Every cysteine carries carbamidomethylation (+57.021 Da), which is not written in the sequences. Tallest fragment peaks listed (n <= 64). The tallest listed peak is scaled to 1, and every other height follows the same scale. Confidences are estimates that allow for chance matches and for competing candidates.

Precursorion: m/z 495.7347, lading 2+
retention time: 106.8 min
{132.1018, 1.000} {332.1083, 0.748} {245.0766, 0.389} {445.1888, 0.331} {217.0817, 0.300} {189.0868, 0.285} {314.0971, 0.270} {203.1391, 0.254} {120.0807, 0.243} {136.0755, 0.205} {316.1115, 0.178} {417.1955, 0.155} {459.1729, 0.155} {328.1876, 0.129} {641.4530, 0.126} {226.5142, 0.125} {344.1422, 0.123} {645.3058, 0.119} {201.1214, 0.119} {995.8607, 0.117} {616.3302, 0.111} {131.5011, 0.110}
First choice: DTDIVDEAI, probability 99%
PTMs: none
Formula: C41H67N9O19
Calculated mass: 989.4553 Da
Error: -0.5 ppm
Backbone bonds with an ion: 5 of 8
Organism: Homo sapiens
Observed mass: 989.455 Da
Specificity: one end was not made by the enzyme
Peak identities: 132.1018 = y1 +I, 203.1391 = y2 +A, 217.0817 = b2 +DT, 332.1083 = b3 +D, 445.1888 = b4 +I, 314.0971 = b3-H2O, 189.0868 = a2, 417.1955 = a4, 245.0766 = internal-DE, 316.1115 = internal-DEA, 328.1876 = internal-DIV, 344.1422 = internal-VDE

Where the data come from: The biological material was derived from Homo sapiens. The proteins had been digested by trypsin. Which instrument and fragmentation? LTQ Orbitrap Elite and HCD.